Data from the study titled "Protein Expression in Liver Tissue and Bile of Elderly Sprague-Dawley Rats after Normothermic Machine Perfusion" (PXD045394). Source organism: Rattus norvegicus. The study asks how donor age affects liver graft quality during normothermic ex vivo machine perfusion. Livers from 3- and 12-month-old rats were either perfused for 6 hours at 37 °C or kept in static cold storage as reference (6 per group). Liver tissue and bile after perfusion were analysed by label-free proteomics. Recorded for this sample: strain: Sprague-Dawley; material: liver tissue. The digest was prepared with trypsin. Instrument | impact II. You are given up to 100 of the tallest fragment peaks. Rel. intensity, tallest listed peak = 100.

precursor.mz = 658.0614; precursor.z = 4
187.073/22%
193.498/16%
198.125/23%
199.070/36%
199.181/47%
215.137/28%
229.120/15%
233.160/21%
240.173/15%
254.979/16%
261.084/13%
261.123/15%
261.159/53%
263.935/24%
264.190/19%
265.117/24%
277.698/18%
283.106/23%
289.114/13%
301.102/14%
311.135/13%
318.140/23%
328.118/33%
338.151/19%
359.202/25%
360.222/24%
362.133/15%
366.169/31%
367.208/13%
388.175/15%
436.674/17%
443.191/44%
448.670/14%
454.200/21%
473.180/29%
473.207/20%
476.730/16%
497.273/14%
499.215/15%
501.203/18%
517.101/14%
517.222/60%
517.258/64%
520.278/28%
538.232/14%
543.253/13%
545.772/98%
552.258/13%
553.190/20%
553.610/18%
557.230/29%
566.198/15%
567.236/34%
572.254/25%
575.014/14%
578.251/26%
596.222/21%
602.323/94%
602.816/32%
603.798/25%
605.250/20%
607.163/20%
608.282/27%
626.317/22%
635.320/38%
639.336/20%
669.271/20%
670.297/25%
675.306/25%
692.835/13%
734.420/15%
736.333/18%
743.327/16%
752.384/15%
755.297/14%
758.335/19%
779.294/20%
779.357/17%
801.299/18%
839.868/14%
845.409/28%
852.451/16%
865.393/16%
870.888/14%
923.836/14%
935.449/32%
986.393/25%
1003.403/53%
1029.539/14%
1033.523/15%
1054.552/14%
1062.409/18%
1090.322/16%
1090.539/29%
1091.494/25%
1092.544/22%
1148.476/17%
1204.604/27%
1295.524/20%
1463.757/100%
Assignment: TTANEWGENYFLIGPYFEHNVK
Est. probability: 90%
Next best: nothing close
Modifications: none | Elemental formula: C123H169N29O36 | Calculated monoisotopic mass: 2628.2285 Da | Intensity explained: 29% | Bonds covered: 11 of 21 | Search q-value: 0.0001 | Source protein: Glycogen [starch] synthase, liver (Gys2, P17625) | Residues: 54-75 | Protein's organism: Rattus norvegicus
Matched peaks:
ion	m/z
y3	360.22
y4	497.27
y5	626.32
y8	1033.52
y8^2	517.26
y9	1090.54
y9^2	545.77
y10^2	602.32
y12	1463.76
y15^2	935.45
b4	388.18
b5	517.22
b9	1003.40
b5-H2O	499.22
b9-NH3	986.39
b10-H2O	1148.48
b11-H2O	1295.52
int ANEW	501.20